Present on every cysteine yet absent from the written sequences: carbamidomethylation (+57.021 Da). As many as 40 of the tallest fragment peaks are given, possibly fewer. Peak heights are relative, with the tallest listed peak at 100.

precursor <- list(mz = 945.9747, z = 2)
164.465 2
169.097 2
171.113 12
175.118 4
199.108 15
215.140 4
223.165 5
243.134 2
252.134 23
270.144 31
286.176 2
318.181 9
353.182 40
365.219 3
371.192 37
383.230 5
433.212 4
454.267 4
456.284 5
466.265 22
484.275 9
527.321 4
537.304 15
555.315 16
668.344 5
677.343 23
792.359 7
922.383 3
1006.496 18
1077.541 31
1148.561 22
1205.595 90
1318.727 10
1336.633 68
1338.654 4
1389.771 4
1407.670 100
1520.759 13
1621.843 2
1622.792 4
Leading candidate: TPATIAMGAATLDMISGNR (confidence 99%)
Molecular formula: C78H135N23O27S2
Backbone bonds with an ion: 13 of 18
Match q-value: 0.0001
Taxon: Nitrososphaera viennensis
Precursor neutral mass: 1889.935 Da
Stretches of unproven order: T1-P2, T11-L12, M14-I15, S16-N18
Peak annotations: {"y1": 175.118, "y4": 433.212, "y6": 677.343, "y7": 792.359, "y9": 1006.496, "y10": 1077.541, "y11": 1148.561, "y12": 1205.595, "y13": 1336.633, "y14": 1407.670, "y15": 1520.759, "b2": 199.108, "b3": 270.144, "b4": 371.192, "b5": 484.275, "b6": 555.315, "b3-H2O": 252.134, "b4-H2O": 353.182, "b5-H2O": 466.265, "b6-H2O": 537.304, "b7-H2O": 668.344, "a2": 171.113, "a5": 456.284, "a6": 527.321, "PA internal": 169.097, "TI internal": 215.140, "ATI internal": 286.176, "PATI internal": 383.230, "PATIA internal": 454.267}

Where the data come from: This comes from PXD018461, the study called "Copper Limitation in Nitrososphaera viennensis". Organism of origin: Nitrososphaera viennensis EN76. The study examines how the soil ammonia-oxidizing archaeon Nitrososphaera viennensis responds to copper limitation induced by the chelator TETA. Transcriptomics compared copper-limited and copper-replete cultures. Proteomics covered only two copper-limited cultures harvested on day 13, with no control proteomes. Recorded for this sample: strain: EN76; material: cells; treatment: copper limitation (TETA chelator); time: 13 days; extract: TRIzol protein extract. Enzymatic digestion was performed using trypsin. Spectrometer: Q Exactive Plus. Note that fragments of known charge are reported as if singly charged.